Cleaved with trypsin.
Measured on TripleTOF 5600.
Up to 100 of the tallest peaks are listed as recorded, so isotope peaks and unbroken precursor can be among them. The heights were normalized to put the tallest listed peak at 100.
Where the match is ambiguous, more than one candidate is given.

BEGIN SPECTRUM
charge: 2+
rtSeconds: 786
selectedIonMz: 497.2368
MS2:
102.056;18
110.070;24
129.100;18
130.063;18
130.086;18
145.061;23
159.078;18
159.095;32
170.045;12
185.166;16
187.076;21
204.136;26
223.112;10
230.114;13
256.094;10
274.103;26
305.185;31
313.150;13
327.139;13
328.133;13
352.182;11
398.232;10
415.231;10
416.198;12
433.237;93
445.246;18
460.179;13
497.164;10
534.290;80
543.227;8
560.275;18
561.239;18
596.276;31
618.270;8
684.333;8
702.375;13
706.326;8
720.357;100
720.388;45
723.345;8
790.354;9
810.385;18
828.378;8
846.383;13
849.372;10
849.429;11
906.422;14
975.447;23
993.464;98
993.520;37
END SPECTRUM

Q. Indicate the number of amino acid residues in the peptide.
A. 10 residues long.

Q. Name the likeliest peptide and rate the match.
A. SGEWTGATGK - firm, 99%

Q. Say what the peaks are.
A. imm E (102.056); y1-NH3 (130.086); b2 (145.061); int. TG (159.078); y2 (204.136); int. TGA (230.114); b3-H2O (256.094); b3 (274.103); y3 (305.185); y5-H2O (415.231); y8-H2O²⁺ (416.198); y5 (433.237); b4 (460.179); y6 (534.290); b5-H2O (543.227); b5 (561.239); y7 (720.357); y9 (906.422); precursor (993.464)

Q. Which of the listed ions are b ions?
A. b2, b3, b4 and b5.

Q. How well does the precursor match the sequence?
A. A theoretical m/z of 497.2354 puts the error at +2.7 ppm.